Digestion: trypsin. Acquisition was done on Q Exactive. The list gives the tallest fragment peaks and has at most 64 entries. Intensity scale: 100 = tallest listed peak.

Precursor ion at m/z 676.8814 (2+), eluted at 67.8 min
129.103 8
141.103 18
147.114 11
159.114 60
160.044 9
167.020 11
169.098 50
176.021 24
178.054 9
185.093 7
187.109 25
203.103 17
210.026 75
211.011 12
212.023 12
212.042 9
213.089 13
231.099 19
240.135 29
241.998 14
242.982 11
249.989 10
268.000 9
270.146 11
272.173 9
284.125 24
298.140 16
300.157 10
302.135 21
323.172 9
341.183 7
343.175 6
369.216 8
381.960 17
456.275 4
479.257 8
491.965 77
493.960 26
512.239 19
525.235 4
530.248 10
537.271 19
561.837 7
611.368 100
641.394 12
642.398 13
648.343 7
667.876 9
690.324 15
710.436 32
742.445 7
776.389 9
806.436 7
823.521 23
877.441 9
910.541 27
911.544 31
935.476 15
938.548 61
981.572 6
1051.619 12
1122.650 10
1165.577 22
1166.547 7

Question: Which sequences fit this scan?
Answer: ETAIDLVPNKPR
Estimated confidence: very strong

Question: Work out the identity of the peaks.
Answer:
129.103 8 none
141.103 18 none
147.114 11 none
159.114 60 none
160.044 9 none
167.020 11 none
169.098 50 none
176.021 24 none
178.054 9 none
185.093 7 none
187.109 25 none
203.103 17 a2+
210.026 75 none
211.011 12 none
212.023 12 none
212.042 9 none
213.089 13 b2-H2O+
231.099 19 b2+
240.135 29 none
241.998 14 none
242.982 11 none
249.989 10 none
268.000 9 none
270.146 11 none
272.173 9 y2+
284.125 24 b3-H2O+
298.140 16 none
300.157 10 internal AID
302.135 21 b3+
323.172 9 none
341.183 7 none
343.175 6 none
369.216 8 none
381.960 17 none
456.275 4 none
479.257 8 none
491.965 77 none
493.960 26 none
512.239 19 b5-H2O+
525.235 4 none
530.248 10 b5+
537.271 19 none
561.837 7 y10++
611.368 100 y5+
641.394 12 none
642.398 13 none
648.343 7 none
667.876 9 p-H2O++
690.324 15 none
710.436 32 y6+
742.445 7 none
776.389 9 none
806.436 7 none
823.521 23 y7+
877.441 9 none
910.541 27 none
911.544 31 none
935.476 15 b9-H2O+
938.548 61 y8+
981.572 6 none
1051.619 12 y9+
1122.650 10 none
1165.577 22 none
1166.547 7 none

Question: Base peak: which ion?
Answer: m/z 611.368 is assigned as y5+, that is, the last 5 residues (PNKPR), charge 1+.